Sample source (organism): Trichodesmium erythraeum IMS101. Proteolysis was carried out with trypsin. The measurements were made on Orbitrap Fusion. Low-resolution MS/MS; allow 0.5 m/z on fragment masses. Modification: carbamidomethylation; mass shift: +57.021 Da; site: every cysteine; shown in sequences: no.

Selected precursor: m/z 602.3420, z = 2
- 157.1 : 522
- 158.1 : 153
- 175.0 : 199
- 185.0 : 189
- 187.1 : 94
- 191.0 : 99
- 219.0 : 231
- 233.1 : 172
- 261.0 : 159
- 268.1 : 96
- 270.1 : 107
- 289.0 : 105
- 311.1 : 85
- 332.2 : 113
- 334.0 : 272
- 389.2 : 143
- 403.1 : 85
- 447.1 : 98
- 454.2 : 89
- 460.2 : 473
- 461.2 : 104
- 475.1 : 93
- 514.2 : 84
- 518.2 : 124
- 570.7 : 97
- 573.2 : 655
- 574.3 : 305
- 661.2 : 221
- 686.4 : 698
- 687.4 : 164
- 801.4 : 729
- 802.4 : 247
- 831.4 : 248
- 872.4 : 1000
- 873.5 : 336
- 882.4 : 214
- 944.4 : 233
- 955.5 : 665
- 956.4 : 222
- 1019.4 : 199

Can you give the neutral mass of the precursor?
Subtract 1.00728 from the m/z and multiply the result by 2: 1202.669 Da.

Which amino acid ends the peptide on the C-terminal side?
R, arginine.

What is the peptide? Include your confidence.
AIM[Oxidation]ADIIATLR, confident, 99%

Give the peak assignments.
175.0	y1
389.2	y3
460.2	y4
573.2	y5
686.4	y6
801.4	y7
872.4	y8
1019.4	y9
185.0	b2
332.2	b3
403.1	b4
518.2	b5
270.1	y2-H2O
157.1	a2
461.2	y4 isotope
574.3	y5 isotope
687.4	y6 isotope
802.4	y7 isotope
873.5	y8 isotope

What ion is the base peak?
Peak at m/z 872.4, assigned y8: the last 8 residues (ADIIATLR), charge 1+.

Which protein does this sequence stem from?
Aminotransferase (Tery_3688, Q10YC5), residues 21 to 31.

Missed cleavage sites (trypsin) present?
Count: 0.

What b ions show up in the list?
b2, b3, b4 and b5.